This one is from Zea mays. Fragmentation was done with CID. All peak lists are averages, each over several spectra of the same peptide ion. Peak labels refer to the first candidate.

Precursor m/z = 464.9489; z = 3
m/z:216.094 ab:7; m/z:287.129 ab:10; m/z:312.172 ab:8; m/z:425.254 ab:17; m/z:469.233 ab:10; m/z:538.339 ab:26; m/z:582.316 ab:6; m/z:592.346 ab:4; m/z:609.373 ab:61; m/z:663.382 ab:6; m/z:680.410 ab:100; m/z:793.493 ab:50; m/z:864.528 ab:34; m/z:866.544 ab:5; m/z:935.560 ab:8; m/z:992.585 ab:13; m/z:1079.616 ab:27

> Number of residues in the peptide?
Residue count: 14.

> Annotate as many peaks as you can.
y2 (312.172); y3 (425.254); y4 (538.339); y5 (609.373); y6 (680.410); y7 (793.493); y8 (864.528); y9 (935.560); y10 (992.585); y11 (1079.616); y5-NH3 (592.346); y6-NH3 (663.382); b7-H2O (582.316); int(SGA) (216.094); int(SGAA) (287.129)

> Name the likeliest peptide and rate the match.
LSISGAALAALLHR [99%]